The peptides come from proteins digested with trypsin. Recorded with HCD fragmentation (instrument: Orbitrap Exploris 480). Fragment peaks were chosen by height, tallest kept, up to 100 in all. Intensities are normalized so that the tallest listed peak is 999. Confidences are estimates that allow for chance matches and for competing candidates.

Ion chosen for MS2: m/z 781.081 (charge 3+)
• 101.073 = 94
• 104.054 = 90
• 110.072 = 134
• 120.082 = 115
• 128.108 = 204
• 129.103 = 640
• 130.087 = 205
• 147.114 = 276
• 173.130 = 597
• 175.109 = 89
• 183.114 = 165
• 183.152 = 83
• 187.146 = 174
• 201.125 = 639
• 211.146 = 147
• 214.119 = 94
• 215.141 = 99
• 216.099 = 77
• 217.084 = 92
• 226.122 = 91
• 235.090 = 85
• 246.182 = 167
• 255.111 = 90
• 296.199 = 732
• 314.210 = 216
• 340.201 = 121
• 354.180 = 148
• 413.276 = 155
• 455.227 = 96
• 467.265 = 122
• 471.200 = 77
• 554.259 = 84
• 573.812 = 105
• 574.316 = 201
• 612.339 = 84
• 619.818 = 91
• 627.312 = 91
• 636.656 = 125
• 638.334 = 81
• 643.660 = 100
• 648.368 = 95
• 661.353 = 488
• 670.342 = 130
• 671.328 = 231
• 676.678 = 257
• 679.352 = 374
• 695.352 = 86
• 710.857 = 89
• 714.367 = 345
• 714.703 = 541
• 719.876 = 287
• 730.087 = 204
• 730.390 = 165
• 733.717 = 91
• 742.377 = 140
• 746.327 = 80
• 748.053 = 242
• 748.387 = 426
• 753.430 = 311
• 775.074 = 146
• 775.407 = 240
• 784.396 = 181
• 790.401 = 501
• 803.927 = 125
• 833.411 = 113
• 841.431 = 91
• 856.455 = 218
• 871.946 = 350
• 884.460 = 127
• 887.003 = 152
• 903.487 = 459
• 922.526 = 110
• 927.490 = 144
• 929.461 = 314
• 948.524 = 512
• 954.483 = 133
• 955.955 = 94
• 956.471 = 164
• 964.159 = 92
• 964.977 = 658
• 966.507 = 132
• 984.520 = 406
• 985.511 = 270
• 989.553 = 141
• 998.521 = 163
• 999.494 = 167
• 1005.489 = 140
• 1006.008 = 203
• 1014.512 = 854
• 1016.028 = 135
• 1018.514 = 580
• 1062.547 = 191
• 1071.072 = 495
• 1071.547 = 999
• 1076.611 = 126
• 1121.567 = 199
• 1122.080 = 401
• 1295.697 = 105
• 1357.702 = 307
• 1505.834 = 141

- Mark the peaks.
  1014.512 -> y18++, 296.199 -> b3-H2O, 964.977 -> y17++, 129.103 -> y1-H2O, 201.125 -> b2, 173.130 -> a2, 1018.514 -> y9, 714.703 -> y19+++ M+1, 790.401 -> y7, 1071.072 -> y19++, 661.353 -> y6, 903.487 -> y8, 748.387 -> y20+++ M+1, 984.520 -> b9, 679.352 -> y12++, 871.946 -> y15++, 714.367 -> y19+++, 929.461 -> y16++, 1357.702 -> y12, 719.876 -> b13++, 147.114 -> y1, 676.678 -> y18+++, 748.053 -> y20+++, 775.407 -> precursor-NH3+++, 314.210 -> b3, 130.087 -> y1-NH3, 1006.008 -> y18-NH3++, 574.316 -> y5, 1121.567 -> y20++, 1062.547 -> y19-NH3++, 187.146 -> int. TI-CO, 246.182 -> y2, 183.114 -> b2-H2O, 956.471 -> y17-NH3++, 413.276 -> b4, 775.074 -> precursor-H2O+++, 110.072 -> H immonium, 966.507 -> b9-H2O, 670.342 -> y12-H2O++, 884.460 -> b16++, 340.201 -> int. PNK, 120.082 -> F immonium, 573.812 -> y10++, 215.141 -> int. TI, 455.227 -> int. PNKD, 101.073 -> Q immonium, 217.084 -> int. ES, 710.857 -> b13-H2O++, 471.200 -> int. ADHF

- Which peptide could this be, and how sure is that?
  VTIVADHFTPNKDIESAEQVK
Reliability: high, 99%